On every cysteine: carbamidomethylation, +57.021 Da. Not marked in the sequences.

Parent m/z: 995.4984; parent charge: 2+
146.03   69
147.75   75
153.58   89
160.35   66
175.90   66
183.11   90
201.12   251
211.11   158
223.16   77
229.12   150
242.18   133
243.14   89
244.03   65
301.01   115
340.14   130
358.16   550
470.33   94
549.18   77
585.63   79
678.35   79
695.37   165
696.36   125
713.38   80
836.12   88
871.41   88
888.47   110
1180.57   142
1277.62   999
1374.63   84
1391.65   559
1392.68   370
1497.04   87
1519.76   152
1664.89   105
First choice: EVELKNPYENMGAQLVR (prob. 90%)
Modifications: none; Precursor mass error: -8.4 ppm; Intensity explained: 65%; Backbone bonds with an ion: 7 of 16; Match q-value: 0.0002; Source protein: Chaperonin GroEL (groEL, A0A0K2G9S5); Position in protein: 58-74; Species: Nitrospira moscoviensis; Precursor neutral mass: 1988.982 Da; Residues the ladder does not order: E1-V2, Y8-E9, N10-R17
Peaks accounted for: 888.47 y8; 1180.57 y10; 1277.62 y11; 1391.65 y12; 1519.76 y13; 229.12 b2; 358.16 b3; 713.38 b6; 1374.63 y12-NH3; 211.11 b2-H2O; 340.14 b3-H2O; 695.37 b6-H2O; 201.12 a2; 242.18 internal LK

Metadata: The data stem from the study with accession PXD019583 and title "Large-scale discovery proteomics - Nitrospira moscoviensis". Biological source: Nitrospira moscoviensis. Sample details: run type: fraction series; strain: M-1; genome: NZ_CP011801.1; material: cells; medium: NOB mineral salts medium with nitrite; setting: membrane bioreactor, steady state; extract: soluble protein fraction, high pH reversed-phase fractionated; fraction: high pH fraction 5. The digesting enzyme was trypsin. The peptides were measured on Q Exactive.